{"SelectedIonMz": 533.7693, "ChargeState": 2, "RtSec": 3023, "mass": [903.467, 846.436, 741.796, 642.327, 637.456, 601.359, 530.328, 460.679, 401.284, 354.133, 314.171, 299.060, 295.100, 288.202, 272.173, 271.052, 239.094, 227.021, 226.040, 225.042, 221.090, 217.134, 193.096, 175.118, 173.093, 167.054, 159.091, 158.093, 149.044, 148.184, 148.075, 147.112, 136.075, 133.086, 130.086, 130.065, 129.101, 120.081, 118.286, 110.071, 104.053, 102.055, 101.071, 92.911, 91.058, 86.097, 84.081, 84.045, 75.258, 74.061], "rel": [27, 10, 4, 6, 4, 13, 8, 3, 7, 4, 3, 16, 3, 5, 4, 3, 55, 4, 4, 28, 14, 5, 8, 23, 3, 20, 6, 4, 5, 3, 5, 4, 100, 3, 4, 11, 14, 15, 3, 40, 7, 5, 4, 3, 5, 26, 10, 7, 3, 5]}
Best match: YGGGMAEILR
P(correct): 0.99
Molecular formula: C46H75N13O14S
Calculated mass: 1065.5277 Da
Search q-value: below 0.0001
Assignments: 84.045 (Imm-E-H2O); 86.097 (Imm-L/I); 102.055 (Imm-E); 104.053 (Imm-M); 136.075 (Imm-Y); 158.093 (y1-NH3); 175.118 (y1); 193.096 (a2); 221.090 (b2); 288.202 (y2); 314.171 (internal AEI); 401.284 (y3); 530.328 (y4); 601.359 (y5); 846.436 (y8); 903.467 (y9)

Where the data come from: Organism(s): Nitrospira moscoviensis. Experimental condition: run type: fraction series; strain: M-1; genome: NZ_CP011801.1; material: cells; medium: NOB mineral salts medium with nitrite; setting: membrane bioreactor, steady state; extract: soluble protein fraction, high pH reversed-phase fractionated; fraction: high pH fraction 8. The sample was digested using trypsin. Recorded on Q Exactive.